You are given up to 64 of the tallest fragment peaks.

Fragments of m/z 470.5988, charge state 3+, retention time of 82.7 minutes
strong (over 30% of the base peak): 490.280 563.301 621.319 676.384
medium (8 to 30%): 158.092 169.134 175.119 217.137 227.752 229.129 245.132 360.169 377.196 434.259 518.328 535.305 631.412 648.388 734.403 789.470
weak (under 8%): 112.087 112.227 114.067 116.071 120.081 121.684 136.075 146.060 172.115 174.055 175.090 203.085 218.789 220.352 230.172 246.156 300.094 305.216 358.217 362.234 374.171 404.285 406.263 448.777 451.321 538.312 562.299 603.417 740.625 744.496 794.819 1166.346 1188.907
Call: [+304.2071]-EEILMLMAR
Est. probability: 99%
Other contenders: none
Mods: a TMTpro tag on the N-terminus
Formula: C55[13C]7H109N13[15N]2O17S2
Error: +0.2 ppm
Explained intensity: 77%
Bonds covered: 8 of 8
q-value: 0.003
Protein: Small ribosomal subunit protein mS39 (PTCD3, Q96EY7)
Species: Homo sapiens
Precursor neutral mass: 1408.775 Da
Peak assignments:
mz,ion
563.301,b2
676.384,b3
621.319,y5
490.280,y4
175.119,y1
434.259,b1
377.196,y3
217.137,int. LM-CO
245.132,int. LM
535.305,a2
734.403,y6
789.470,b4
158.092,y1-NH3
648.388,a3
229.129,y2-NH3
360.169,y3-NH3
246.156,y2
305.216,whole tag
175.090,int. MA-CO
203.085,int. MA
358.217,int. ILM
406.263,a1
112.087,imm R-NH3

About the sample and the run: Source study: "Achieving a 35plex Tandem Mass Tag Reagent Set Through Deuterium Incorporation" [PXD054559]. The sample material stems from Homo sapiens. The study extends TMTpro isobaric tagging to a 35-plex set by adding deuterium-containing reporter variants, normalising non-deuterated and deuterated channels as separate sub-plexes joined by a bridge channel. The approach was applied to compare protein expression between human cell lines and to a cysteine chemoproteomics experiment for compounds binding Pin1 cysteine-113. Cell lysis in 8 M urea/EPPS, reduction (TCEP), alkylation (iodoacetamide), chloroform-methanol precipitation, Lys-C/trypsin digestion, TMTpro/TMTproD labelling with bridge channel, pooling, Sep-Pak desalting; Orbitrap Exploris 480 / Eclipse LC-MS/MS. Conditions of this sample: material: cells. The digest was prepared with trypsin. Precursor fragmentation: HCD.